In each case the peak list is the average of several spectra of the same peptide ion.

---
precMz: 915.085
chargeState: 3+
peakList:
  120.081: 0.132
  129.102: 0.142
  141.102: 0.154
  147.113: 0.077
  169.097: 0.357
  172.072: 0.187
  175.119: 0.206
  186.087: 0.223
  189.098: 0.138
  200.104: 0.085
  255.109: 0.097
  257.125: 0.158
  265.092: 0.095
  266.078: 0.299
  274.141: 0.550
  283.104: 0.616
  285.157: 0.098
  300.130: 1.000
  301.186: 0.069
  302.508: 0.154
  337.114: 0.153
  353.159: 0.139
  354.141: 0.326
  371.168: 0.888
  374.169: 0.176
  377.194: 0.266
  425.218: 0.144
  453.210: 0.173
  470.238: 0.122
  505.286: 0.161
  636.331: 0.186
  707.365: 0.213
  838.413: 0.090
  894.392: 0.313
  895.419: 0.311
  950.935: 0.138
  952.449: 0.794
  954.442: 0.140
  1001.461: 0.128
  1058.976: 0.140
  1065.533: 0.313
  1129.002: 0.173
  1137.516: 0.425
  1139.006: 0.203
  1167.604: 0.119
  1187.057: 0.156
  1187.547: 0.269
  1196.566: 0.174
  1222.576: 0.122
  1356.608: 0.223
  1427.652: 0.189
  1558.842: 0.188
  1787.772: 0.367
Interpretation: NGQAVGTNTIGSSEAC[Carbamidomethyl]MLGGMAMKW[Oxidation]R (prob. 55%) or NGQAVGTNTIGSSEAC[Carbamidomethyl]MLGGMAM[Oxidation]KWR (prob. 45%)
Localization is not certain.
Explained peaks, taking the likeliest candidate: y1 +R 175.12; y2 +W[Oxidation] 377.19; y2(2+) 189.10; y3 +K 505.29; y4 +M 636.33; y5 +A 707.37; y6 +M 838.41; y7 +G 895.42; y8 +G 952.45; y9 +L 1065.53; y10 +M 1196.57; y11 +C[Carbamidomethyl] 1356.61; y12 +A 1427.65; y16 1787.77; y16(2+) 894.39; y17(2+) +I 950.94; y18(2+) +T 1001.46; y21(2+) +GTN 1137.52; y22(2+) +V 1187.06; y23(2+) +A 1222.58; b2 +NG 172.07; b3 +Q 300.13; b4 +A 371.17; b5 +V 470.24; y21-NH3(2+) 1129.00; b3-NH3 283.10; b4-H2O 353.16; b4-NH3 354.14; b5-NH3 453.21; int GQ 186.09; int QA 200.10; int GQA 257.13; int GTNT 374.17; y22(2+) isotope 1187.55

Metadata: The sample was prepared from Escherichia coli. Fragmented using HCD.